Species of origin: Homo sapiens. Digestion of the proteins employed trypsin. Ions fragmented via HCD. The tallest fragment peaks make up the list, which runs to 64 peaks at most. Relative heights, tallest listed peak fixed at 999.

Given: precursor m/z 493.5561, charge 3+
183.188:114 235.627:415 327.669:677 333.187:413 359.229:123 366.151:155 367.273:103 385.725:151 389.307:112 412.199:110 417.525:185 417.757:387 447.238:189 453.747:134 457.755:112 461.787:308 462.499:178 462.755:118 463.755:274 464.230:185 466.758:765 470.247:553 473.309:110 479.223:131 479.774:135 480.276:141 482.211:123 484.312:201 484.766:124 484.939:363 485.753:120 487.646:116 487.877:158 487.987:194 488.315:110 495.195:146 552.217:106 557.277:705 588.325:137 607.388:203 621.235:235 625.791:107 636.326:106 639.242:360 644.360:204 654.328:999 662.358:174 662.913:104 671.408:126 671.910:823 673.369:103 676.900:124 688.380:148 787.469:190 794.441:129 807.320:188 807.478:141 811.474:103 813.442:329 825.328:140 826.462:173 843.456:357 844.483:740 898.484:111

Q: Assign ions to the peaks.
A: 333.19 -> y3, 470.25 -> y4, 235.63 -> y4 2+, 557.28 -> y5, 654.33 -> y6, 327.67 -> y6 2+, 464.23 -> y8 2+, 625.79 -> y11 2+, 417.53 -> y11 3+, 366.15 -> b3, 495.20 -> b4, 552.22 -> b5, 639.24 -> b6, 825.33 -> b7, 636.33 -> y6-H2O, 412.20 -> y7-NH3 2+, 621.24 -> b6-H2O, 807.32 -> b7-H2O, 487.88 -> parent-NH3 3+

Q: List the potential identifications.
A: (carb)-ANHEGSWPSHGTR [high, 99%]